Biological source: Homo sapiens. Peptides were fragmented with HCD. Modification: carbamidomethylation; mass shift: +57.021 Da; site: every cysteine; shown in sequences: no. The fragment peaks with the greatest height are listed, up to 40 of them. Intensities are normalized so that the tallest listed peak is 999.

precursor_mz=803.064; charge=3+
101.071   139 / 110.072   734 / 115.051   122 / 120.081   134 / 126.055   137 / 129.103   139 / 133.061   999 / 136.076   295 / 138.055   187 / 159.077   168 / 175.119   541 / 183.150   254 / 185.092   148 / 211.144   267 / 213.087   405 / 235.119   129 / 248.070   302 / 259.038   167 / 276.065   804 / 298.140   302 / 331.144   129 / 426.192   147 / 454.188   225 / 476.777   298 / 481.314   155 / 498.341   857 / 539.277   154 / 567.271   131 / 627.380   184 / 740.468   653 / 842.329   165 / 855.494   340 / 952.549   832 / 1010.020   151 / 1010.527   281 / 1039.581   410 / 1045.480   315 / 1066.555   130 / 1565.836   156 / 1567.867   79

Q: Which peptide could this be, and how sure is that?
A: DCLGCVHPISTQSPDLEPILR (99%)

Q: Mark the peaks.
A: 101.071 (imm Q); 110.072 (imm H); 175.119 (y1); 183.150 (internal PI-CO); 185.092 (internal SP); 211.144 (internal PI); 213.087 (internal PD); 235.119 (internal HP); 248.070 (a2); 276.065 (b2); 331.144 (internal CLG); 454.188 (internal GCVH); 476.777 (y8++); 481.314 (y4-NH3); 498.341 (y4); 627.380 (y5); 740.468 (y6); 842.329 (b7); 855.494 (y7); 952.549 (y8); 1010.020 (y18++); 1010.527 (y18++ iso1); 1039.581 (y9); 1066.555 (y19++)